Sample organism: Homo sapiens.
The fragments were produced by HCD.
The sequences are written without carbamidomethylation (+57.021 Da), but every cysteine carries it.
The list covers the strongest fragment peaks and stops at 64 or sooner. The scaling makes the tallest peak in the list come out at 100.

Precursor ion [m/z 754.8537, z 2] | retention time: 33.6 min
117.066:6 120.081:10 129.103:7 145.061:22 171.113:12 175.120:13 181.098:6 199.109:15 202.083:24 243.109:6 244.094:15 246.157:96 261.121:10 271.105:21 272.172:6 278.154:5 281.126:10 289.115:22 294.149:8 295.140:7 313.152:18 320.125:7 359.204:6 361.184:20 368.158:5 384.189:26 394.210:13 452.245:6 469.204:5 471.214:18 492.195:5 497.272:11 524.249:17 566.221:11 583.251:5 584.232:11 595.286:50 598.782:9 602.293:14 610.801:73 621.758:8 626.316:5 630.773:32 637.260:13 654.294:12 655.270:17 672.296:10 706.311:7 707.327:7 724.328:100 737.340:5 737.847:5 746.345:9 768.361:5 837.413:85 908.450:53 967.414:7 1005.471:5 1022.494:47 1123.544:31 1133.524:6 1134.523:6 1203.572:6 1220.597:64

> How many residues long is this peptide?
Its length is 15 residues.

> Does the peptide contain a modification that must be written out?
Negative.

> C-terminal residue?
R, arginine.

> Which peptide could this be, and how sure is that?
SGGSPTNAIEAYDAR (0.99)

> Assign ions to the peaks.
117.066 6 a2
120.081 10 unknown
129.103 7 unknown
145.061 22 b2
171.113 12 int PT-CO
175.120 13 y1
181.098 6 int PT-H2O
199.109 15 int PT
202.083 24 b3
243.109 6 unknown
244.094 15 unknown
246.157 96 y2
261.121 10 a4
271.105 21 b4-H2O
272.172 6 unknown
278.154 5 unknown
281.126 10 unknown
289.115 22 b4
294.149 8 unknown
295.140 7 int PTN-H2O
313.152 18 int PTN
320.125 7 unknown
359.204 6 unknown
361.184 20 y3
368.158 5 b5-H2O
384.189 26 int PTNA
394.210 13 unknown
452.245 6 unknown
469.204 5 b6-H2O
471.214 18 unknown
492.195 5 unknown
497.272 11 int PTNAI
524.249 17 y4
566.221 11 unknown
583.251 5 b7-H2O
584.232 11 b7-NH3
595.286 50 y5
598.782 9 unknown
602.293 14 y11-NH3^2+
610.801 73 y11^2+
621.758 8 unknown
626.316 5 int PTNAIE
630.773 32 unknown
637.260 13 unknown
654.294 12 unknown
655.270 17 b8-NH3
672.296 10 b8
706.311 7 y6-H2O
707.327 7 unknown
724.328 100 y6
737.340 5 unknown
737.847 5 unknown
746.345 9 precursor-NH3^2+
768.361 5 b9-NH3
837.413 85 y7
908.450 53 y8
967.414 7 unknown
1005.471 5 y9-NH3
1022.494 47 y9
1123.544 31 y10
1133.524 6 unknown
1134.523 6 unknown
1203.572 6 y11-NH3
1220.597 64 y11